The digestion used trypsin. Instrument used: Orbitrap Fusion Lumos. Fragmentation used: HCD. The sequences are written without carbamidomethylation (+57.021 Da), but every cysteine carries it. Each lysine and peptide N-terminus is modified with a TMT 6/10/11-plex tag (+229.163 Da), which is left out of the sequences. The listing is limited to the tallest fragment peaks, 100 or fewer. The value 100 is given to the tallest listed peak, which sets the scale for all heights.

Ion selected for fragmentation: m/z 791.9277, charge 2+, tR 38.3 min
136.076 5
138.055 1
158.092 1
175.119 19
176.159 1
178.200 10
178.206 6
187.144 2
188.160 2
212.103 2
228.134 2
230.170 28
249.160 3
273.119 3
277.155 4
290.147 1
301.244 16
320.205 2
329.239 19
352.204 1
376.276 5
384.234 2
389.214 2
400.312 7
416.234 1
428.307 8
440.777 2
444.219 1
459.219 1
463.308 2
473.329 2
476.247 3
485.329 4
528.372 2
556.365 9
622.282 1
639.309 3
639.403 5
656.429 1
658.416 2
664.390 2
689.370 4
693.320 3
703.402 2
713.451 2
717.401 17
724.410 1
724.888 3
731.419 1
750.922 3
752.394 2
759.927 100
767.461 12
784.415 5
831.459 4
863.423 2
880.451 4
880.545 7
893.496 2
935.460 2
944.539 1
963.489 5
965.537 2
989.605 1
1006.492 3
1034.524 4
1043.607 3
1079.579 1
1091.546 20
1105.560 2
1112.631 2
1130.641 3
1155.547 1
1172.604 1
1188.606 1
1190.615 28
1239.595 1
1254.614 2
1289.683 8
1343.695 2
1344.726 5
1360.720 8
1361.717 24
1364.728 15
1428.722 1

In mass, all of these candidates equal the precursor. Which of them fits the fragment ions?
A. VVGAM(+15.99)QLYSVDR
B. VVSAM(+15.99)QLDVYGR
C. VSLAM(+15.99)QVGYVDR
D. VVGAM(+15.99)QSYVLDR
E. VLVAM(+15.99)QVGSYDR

VVGAM(+15.99)QLYSVDR, listed as A.

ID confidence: 0.99
Peaks accounted for: 175.119 [y1] | 290.147 [y2] | 389.214 [y3] | 476.247 [y4] | 639.309 [y5] | 752.394 [y6] | 880.451 [y7] | 1155.547 [y10] | 1254.614 [y11] | 329.239 [b1] | 428.307 [b2] | 485.329 [b3] | 556.365 [b4] | 703.402 [b5] | 831.459 [b6] | 944.539 [b7] | 158.092 [y1-NH3] | 273.119 [y2-NH3] | 459.219 [y4-NH3] | 622.282 [y5-NH3] | 863.423 [y7-NH3] | 963.489 [y8-CH4SO] | 1034.524 [y9-CH4SO] | 1091.546 [y10-CH4SO] | 1190.615 [y11-CH4SO] | 639.403 [b5-CH4SO] | 767.461 [b6-CH4SO] | 880.545 [b7-CH4SO] | 1043.607 [b8-CH4SO] | 1130.641 [b9-CH4SO] | 301.244 [a1] | 400.312 [a2] | 528.372 [a4] | 759.927 [precursor-CH4SO++] | 228.134 [int VGA] | 136.076 [imm Y] | 230.170 [tag ion]